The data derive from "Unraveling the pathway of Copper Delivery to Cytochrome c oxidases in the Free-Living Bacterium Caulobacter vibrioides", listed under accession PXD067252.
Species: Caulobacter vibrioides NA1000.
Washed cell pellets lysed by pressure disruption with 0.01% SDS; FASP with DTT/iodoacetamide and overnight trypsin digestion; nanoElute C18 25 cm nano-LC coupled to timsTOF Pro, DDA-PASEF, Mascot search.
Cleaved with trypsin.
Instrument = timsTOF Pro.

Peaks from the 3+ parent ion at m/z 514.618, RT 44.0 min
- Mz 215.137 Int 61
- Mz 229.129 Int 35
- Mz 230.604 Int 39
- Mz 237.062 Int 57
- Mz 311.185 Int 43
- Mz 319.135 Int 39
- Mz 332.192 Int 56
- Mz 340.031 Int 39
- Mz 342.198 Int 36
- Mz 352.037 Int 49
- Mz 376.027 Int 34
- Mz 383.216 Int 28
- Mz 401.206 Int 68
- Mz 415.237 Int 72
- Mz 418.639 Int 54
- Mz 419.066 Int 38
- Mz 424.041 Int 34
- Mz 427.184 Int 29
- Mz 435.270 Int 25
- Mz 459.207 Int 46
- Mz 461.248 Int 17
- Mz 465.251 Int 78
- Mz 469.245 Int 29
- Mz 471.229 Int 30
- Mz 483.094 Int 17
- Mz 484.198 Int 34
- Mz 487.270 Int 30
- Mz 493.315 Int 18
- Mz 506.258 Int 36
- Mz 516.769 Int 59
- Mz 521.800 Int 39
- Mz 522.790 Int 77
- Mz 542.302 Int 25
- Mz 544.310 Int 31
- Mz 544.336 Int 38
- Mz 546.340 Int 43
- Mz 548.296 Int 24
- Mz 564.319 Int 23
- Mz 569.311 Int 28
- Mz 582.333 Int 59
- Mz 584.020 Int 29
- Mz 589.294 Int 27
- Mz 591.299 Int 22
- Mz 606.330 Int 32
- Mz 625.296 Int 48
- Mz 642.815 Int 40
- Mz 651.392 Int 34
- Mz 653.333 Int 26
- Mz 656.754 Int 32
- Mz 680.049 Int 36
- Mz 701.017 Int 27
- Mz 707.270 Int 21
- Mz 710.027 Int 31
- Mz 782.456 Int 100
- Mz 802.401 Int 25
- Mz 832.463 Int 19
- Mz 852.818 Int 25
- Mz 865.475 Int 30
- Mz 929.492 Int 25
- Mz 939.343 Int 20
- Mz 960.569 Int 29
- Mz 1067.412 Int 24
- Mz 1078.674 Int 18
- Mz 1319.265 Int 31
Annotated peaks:
782.456  y8
465.251  y9(2+)
401.206  b4
582.333  y6
332.192  y4
521.800  y10(2+)
383.216  y8-NH3(2+)
929.492  y9
ID: SALEVIM[Oxidation]TVLHAGGK, probability 0.90
Modified residues: oxidation on M7
Monoisotopic mass: 1540.8283 Da
Protein match: DNA topoisomerase 4 subunit B (parE, O54479)
Protein's organism: Caulobacter vibrioides
Residues whose order the peaks leave open: S1-E4, T8-V9, L10-H11, A12-K15